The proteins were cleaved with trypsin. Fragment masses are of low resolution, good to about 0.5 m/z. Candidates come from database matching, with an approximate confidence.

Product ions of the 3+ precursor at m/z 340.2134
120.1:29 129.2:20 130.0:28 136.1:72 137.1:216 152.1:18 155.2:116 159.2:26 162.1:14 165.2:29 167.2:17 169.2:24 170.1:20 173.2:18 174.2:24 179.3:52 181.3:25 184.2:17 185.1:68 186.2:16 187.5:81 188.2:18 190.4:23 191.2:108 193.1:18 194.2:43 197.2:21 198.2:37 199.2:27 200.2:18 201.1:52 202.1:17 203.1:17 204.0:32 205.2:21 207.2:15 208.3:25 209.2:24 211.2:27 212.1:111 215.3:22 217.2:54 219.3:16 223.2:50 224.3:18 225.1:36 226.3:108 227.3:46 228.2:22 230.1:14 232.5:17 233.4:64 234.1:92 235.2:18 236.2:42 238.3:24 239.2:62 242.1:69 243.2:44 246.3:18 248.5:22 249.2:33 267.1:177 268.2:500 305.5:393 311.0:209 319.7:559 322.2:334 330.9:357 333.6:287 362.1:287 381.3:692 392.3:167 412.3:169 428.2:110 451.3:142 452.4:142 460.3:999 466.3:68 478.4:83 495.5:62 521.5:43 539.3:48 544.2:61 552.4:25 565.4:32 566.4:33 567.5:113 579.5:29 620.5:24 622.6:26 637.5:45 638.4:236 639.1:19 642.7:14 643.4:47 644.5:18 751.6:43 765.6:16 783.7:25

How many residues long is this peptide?
Residues: 8.

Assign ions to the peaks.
{"y1+ +K(+8)": 155.2, "y2+ +I": 268.2, "y3+ +I": 381.3, "y3++": 191.2, "y4+ +W": 567.5, "y6++ +SE": 392.3, "y7++ +K(+8)": 460.3, "b2+ +VK(+8)": 236.2, "b5+ +SEW": 638.4, "b5++": 319.7, "y1-H2O+": 137.1, "y7-H2O++": 451.3, "W immonium": 159.2}

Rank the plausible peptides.
VK(+8)SEWIIK(+8), 99%

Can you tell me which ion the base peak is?
At m/z 460.3 the ion is y7++, which denotes the last 7 residues (KSEWIIK), charge 2+.

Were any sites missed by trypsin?
No, none.